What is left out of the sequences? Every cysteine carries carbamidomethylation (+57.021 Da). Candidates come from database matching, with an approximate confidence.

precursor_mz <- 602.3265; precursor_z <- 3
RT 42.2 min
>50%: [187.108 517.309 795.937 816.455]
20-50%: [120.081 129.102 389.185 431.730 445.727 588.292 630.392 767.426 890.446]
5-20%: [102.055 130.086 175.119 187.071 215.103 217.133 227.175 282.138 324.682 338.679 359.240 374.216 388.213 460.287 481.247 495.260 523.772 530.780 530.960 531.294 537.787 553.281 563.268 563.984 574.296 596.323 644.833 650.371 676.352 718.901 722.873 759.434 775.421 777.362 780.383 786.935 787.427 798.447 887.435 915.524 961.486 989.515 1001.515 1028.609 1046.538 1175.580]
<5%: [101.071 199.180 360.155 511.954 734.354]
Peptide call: DVGPHRDLVGELGTALR (99%)
Calculated monoisotopic mass: 1803.9591 Da
Precursor error: -0.8 ppm
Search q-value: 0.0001
Organism: Homo sapiens
Precursor neutral mass: 1803.958 Da
Interpreted peaks: {"y1": 175.119, "y3": 359.240, "y4": 460.287, "y5": 517.309, "y6": 630.392, "y7": 759.434, "y8": 816.455, "y9": 915.524, "y10": 1028.609, "y12++": 650.371, "y13++": 718.901, "y14++": 767.426, "y14+++": 511.954, "y15++": 795.937, "y15+++": 530.960, "y16+++": 563.984, "b2": 215.103, "b7": 777.362, "b7++": 389.185, "b8": 890.446, "b8++": 445.727, "b9": 989.515, "b9++": 495.260, "b10": 1046.538, "b10++": 523.772, "b11": 1175.580, "b11++": 588.292, "b12++": 644.833, "y8-H2O": 798.447, "y15-H2O++": 786.935, "y15-NH3++": 787.427, "a2": 187.108, "precursor-H2O+++": 596.323, "int GE": 187.071, "imm(E)": 102.055, "y15+++ M+1": 531.294}

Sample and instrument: This one is from Homo sapiens. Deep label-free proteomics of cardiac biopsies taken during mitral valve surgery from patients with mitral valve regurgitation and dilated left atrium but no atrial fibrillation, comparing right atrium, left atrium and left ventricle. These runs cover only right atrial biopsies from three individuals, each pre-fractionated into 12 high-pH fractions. Experimental condition: material: right atrium biopsy; clinical group: mitral valve regurgitation; fraction: 8. The protein sample was treated with trypsin for digestion. Tandem mass spectra were obtained on Q Exactive by means of HCD fragmentation.